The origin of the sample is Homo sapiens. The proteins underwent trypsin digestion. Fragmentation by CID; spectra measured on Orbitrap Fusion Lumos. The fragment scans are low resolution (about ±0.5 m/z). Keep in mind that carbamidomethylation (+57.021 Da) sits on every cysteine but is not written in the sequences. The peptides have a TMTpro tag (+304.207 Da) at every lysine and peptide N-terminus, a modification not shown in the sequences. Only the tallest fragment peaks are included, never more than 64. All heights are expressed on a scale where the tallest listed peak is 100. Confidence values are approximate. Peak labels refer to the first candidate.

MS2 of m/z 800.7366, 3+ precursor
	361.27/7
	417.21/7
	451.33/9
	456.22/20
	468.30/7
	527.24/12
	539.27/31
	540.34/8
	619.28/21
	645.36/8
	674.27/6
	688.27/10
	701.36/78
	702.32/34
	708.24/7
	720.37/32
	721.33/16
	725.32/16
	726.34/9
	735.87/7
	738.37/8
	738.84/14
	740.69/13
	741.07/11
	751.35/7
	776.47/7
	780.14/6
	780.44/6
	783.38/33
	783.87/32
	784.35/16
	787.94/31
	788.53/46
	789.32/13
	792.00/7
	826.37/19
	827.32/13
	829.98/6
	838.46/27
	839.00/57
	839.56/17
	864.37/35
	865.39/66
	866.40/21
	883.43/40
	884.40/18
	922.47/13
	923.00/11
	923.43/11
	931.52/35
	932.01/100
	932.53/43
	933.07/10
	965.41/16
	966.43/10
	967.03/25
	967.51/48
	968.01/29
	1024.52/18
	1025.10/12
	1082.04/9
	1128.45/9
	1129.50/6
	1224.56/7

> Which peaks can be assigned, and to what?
{"468.30": "y(4)", "539.27": "y(5) +A", "725.32": "y(6) +W", "826.37": "y(7) +T", "738.84": "b(7)^2", "787.94": "b(8)^2 +V", "838.46": "b(9)^2 +T", "931.52": "b(10)^2 +W", "967.51": "b(11)^2 +A", "1024.52": "b(12)^2 +N", "1082.04": "b(13)^2 +D", "708.24": "y(6)-NH3", "922.47": "b(10)-H2O^2", "780.44": "a(2)", "540.34": "y(5)+i", "726.34": "y(6)+i", "827.32": "y(7)+i"}

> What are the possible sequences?
AKYPDYEVTWANDGY
Confidence: 99%
Could also be: none

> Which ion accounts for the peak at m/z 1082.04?
m/z: 1082.04 | Ion: b(13)^2 | Description: the first 13 residues (AKYPDYEVTWAND), charge 2+

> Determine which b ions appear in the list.
b7, b8, b9, b10, b11, b12 and b13.

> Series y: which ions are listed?
y4, y5, y6 and y7.